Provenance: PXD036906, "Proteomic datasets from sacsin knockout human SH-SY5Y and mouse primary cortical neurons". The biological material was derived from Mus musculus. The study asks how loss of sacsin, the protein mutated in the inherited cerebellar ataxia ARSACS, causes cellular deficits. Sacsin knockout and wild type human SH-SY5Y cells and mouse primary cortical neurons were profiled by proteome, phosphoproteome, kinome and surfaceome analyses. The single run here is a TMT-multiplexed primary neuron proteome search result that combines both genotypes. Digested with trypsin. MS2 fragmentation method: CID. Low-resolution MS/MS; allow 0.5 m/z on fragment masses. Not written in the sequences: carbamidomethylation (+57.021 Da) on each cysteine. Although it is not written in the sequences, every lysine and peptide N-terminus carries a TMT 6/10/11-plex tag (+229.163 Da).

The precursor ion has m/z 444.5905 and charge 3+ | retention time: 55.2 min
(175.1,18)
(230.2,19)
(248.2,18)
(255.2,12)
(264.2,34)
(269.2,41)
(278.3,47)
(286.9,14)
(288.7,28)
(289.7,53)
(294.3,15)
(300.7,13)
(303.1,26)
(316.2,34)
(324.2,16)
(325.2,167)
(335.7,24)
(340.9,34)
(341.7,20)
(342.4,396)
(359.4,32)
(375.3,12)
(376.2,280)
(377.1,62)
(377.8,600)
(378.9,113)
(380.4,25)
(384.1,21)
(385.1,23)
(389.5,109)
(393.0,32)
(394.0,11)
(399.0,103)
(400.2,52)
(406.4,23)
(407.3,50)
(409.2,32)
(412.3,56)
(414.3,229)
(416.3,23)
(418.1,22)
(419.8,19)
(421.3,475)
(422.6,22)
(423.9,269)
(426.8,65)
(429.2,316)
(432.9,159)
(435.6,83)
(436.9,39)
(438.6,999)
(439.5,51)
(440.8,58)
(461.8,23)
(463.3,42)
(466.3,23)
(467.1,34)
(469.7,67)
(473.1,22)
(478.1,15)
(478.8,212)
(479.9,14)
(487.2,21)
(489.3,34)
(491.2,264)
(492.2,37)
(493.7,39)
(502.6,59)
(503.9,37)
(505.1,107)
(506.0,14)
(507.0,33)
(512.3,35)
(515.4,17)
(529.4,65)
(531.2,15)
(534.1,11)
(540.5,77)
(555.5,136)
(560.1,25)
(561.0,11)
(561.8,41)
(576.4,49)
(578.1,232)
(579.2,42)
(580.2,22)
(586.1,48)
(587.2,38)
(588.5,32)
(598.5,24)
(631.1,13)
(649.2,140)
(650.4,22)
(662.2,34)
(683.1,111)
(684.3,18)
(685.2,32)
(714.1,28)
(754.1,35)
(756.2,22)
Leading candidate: DPLQASDK
Reliability: almost certain
Elemental formula: C52[13C]8H100N12[15N]2O19
Monoisotopic mass: 1330.7498 Da
Precursor error: -0.1 ppm
Matched intensity: 55%
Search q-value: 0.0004
Protein: Adhesion G protein-coupled receptor L3 (Adgrl3, Q80TS3)
Taxon: Mus musculus
Precursor neutral mass: 1330.750 Da
Fragment assignments:
325.2,y4++
342.4,b4++
376.2,y1
377.1,y1 M+1
377.8,b5++
389.5,y5++
414.3,a2
421.3,b6++
438.6,precursor-H2O+++
478.8,b7++
491.2,y2
492.2,y2 M+1
578.1,y3
579.2,y3 M+1
649.2,y4
650.4,y4 M+1
683.1,b4
684.3,b4 M+1